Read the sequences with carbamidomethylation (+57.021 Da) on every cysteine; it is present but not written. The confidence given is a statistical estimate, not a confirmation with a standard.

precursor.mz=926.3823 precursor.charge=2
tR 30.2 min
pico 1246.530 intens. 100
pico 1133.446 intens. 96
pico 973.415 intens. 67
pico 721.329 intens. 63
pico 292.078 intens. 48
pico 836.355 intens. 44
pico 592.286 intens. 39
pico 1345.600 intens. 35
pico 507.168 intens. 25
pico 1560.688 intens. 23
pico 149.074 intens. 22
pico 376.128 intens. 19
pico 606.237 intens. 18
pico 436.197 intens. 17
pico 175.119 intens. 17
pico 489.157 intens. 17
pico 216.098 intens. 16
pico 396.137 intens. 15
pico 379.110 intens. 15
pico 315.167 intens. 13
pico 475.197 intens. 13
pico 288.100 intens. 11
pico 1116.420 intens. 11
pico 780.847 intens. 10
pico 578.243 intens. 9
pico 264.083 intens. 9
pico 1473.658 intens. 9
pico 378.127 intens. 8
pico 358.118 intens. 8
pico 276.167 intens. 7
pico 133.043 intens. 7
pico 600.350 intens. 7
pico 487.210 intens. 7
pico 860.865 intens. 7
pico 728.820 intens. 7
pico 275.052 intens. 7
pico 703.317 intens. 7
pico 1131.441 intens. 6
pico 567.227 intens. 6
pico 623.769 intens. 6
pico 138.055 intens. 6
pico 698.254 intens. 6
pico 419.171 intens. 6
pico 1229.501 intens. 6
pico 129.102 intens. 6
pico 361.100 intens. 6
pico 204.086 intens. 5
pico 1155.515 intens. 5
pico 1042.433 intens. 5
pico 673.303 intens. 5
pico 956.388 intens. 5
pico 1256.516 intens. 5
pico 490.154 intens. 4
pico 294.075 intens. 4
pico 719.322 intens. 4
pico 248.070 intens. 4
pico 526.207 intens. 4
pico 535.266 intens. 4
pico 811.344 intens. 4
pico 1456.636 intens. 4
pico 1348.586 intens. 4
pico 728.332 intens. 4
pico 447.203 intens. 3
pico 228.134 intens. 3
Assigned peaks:
- 175.119: y1 +R
- 276.167: y2 +T
- 436.197: y3 +C
- 535.266: y4 +V
- 592.286: y5 +G
- 721.329: y6 +E
- 836.355: y7 +D
- 973.415: y8 +H
- 487.210: y8++
- 1133.446: y9 +C
- 567.227: y9++
- 1246.530: y10 +L
- 623.769: y10++
- 1345.600: y11 +V
- 673.303: y11++
- 1473.658: y12 +Q
- 1560.688: y13 +S
- 780.847: y13++
- 860.865: y14++ +C
- 292.078: b2 +MC
- 379.110: b3 +S
- 507.168: b4 +Q
- 606.237: b5 +V
- 719.322: b6 +L
- 1131.441: b9 +CHD
- 419.171: y3-NH3
- 703.317: y6-H2O
- 956.388: y8-NH3
- 1116.420: y9-NH3
- 1229.501: y10-NH3
- 1456.636: y12-NH3
- 728.332: y12-H2O++
- 728.820: y12-NH3++
- 361.100: b3-H2O
- 489.157: b4-H2O
- 264.083: a2
- 578.243: a5
- 216.098: int. SQ
- 228.134: int. QV
- 248.070: int. CS
- 315.167: int. SQV
- 358.118: int. CSQ-H2O
- 376.128: int. CSQ
- 475.197: int. CSQV
- 526.207: int. LCHD
- 133.043: C(cam) immonium
What it could be:
#1 MCSQVLCHDEGVCTR (confidence 0.99)
Mods: only the fixed ones
Precursor mass error: -1.7 ppm
Share of listed intensity explained: 87%
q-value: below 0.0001
Protein match: Hyaluronidase (JEQ12_015679, A0A836D3S9)
Location: 425-439
Measured neutral mass: 1850.750 Da

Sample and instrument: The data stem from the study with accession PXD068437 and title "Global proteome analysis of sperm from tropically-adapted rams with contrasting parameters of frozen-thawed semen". In terms of species, the sample is from Ovis aries. Recorded for this sample: strain: hair sheep. Enzymatic digestion was performed using trypsin. The spectra were recorded on Q Exactive Plus.